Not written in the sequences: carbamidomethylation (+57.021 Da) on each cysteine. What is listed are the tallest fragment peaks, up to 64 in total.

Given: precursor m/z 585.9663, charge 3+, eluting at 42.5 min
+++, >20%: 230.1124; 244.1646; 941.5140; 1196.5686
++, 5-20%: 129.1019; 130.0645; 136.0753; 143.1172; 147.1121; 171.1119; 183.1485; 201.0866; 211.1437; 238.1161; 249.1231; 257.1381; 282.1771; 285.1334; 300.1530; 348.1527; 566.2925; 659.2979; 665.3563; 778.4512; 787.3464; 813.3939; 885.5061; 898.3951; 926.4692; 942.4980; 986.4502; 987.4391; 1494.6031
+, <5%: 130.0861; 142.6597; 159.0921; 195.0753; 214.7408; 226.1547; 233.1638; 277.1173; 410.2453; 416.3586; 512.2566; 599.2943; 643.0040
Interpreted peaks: 147.1121 (y(1)) | 659.2979 (y(5)) | 787.3464 (y(6)) | 986.4502 (y(8)) | 1196.5686 (y(10)) | 171.1119 (b(2)) | 300.1530 (b(3)) | 129.1019 (y(1)-H2O) | 130.0861 (y(1)-NH3) | 143.1172 (a(2)) | 282.1771 (internal PLA) | 348.1527 (internal AEF)
Suggested sequence: VAEFIPLAQQSCQHK
Est. probability: 99%
Other possibilities: none in contention
Modifications: only the fixed ones; Formula: C77H122N22O23S; Precursor mass error: -0.2 ppm; Matched intensity: 41%; Bonds covered: 7 of 14; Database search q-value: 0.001; Stretches of unproven order: V1-A2, F4-I5, P6-L7, A8-Q9, S11-H14

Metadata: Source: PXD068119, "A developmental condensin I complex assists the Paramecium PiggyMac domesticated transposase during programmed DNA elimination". The sample is from Paramecium tetraurelia. Protein digestion was performed with trypsin. Recorded on timsTOF Pro 2.